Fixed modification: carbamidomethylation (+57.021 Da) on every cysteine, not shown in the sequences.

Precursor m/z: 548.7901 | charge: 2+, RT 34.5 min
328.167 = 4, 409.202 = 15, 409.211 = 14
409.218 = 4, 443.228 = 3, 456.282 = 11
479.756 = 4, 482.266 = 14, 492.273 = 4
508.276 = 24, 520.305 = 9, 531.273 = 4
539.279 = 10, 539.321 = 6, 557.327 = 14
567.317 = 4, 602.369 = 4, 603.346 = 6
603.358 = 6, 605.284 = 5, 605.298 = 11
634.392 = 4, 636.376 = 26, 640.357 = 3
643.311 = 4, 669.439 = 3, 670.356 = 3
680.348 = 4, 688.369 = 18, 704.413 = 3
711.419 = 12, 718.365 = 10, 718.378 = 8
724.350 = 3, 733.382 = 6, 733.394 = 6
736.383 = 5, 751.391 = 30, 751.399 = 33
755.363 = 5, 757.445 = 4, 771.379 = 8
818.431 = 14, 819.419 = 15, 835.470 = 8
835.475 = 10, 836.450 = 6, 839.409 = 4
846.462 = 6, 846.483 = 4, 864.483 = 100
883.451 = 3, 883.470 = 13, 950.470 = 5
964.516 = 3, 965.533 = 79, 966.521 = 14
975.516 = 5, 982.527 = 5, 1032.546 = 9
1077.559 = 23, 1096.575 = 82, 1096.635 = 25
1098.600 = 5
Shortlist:
- MTLDKVFDK 0.99
Modifications: none
Monoisotopic mass: 1095.5634 Da
Precursor mass error: +2.0 ppm
Matched intensity: 51%
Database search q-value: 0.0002
Order taken from the database: F7-D8
Identified fragments: 409.211 [y3], 508.276 [y4], 636.376 [y5], 751.399 [y6], 864.483 [y7], 965.533 [y8], 688.369 [b6], 950.470 [b8], 733.394 [y6-H2O], 846.462 [y7-H2O], 328.167 [b3-H2O], 670.356 [b6-H2O], 409.218 [b7-H2O^2], 1096.575 [precursor], 456.282 [int(LDKV)]

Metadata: The sample is from Chryseobacterium nematophagum. Cleaved with trypsin. The peptides were measured on timsTOF HT.